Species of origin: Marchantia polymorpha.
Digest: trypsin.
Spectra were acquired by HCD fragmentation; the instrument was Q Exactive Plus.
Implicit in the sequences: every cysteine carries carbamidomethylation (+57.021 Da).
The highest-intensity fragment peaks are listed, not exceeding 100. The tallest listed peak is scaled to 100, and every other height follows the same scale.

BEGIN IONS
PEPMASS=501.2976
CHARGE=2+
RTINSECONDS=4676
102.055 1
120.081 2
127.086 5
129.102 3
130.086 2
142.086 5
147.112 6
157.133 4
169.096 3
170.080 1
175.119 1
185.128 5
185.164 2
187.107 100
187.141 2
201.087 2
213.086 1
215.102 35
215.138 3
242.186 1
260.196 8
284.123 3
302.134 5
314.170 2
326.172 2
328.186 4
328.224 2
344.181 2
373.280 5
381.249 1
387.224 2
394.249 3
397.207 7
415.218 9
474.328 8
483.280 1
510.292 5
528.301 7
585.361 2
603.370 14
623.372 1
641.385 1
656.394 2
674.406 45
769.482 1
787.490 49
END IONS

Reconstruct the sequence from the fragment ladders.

The 2+ precursor ion, m/z 501.2976, has neutral mass 1000.581 Da.

y ladder, starting at 19.018 for water plus a proton, read from the C-terminus:
y1 147.112: +128.094 = K
y2 260.196: +113.084 = L/I
y3 373.280: +113.084 = L/I
y4 474.328: +101.048 = T
y5 603.370: +129.042 = E
y6 674.406: +71.036 = A
y7 787.490: +113.084 = L/I
Last y -> MH+ (whole peptide): 214.10 = a gap, perhaps D + V

The b series goes from the N-terminus, and its starting value is a proton (1.007):
b2 215.102: +214.095 = a gap, perhaps D + V
b3 328.186: +113.084 = L/I

These steps get as far as <gap 214.095>LAETLLK, leaving the gaps open. L stands for leucine or isoleucine, which have the same mass.

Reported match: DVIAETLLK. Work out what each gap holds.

DV accounts for the 214.095 gap (calc. 214.095).
Whole peptide: calculated 1000.580 Da, measured 1000.581.

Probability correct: 99%
Matched peaks:
102.055 → imm E
129.102 → y1-H2O
130.086 → y1-NH3
147.112 → y1
157.133 → int. IA-CO
185.128 → int. IA
187.107 → a2
201.087 → int. AE
215.102 → b2
215.138 → int. TL
242.186 → y2-H2O
260.196 → y2
284.123 → int. AET-H2O
302.134 → int. AET
314.170 → int. IAE
326.172 → int. ETL-H2O
328.186 → b3
328.224 → int. TLL
344.181 → int. ETL
373.280 → y3
394.249 → y7^2
415.218 → int. IAET
474.328 → y4
585.361 → y5-H2O
603.370 → y5
656.394 → y6-H2O
674.406 → y6
769.482 → y7-H2O
787.490 → y7